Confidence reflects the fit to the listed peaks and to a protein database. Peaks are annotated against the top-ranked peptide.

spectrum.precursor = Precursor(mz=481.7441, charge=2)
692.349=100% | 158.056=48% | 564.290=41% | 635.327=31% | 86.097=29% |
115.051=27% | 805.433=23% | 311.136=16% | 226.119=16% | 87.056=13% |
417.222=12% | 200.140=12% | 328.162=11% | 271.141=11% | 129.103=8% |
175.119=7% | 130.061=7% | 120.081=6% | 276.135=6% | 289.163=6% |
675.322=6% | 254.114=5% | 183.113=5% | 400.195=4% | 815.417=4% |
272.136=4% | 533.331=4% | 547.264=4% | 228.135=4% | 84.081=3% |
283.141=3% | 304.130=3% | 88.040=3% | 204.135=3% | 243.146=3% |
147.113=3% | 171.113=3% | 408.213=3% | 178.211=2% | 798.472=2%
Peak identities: {"86.097": "Imm-L/I", "87.056": "Imm-N", "120.081": "Imm-F", "171.113": "internal-LG", "175.119": "y1+", "272.136": "y2-NH3+", "276.135": "internal-FQ", "289.163": "y2+", "400.195": "y3-NH3+", "417.222": "y3+", "547.264": "y4-NH3+", "564.290": "y4+", "635.327": "y5+", "675.322": "y6-NH3+", "692.349": "y6+", "805.433": "y7+"}
What it could be:
- (+42.01)-N(+0.98)LGAFQNR - weak
- (+42.01)-NLGAFQNR with an M+1 precursor - weak
Neutral mass: 961.474 Da

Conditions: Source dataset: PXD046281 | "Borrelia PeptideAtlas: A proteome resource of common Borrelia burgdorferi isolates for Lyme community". Species: Borreliella burgdorferi. Experimental condition: run type: fraction series; strain: B31-5A4; extract: total proteome, high pH reversed-phase fractionation; fraction: fraction 14.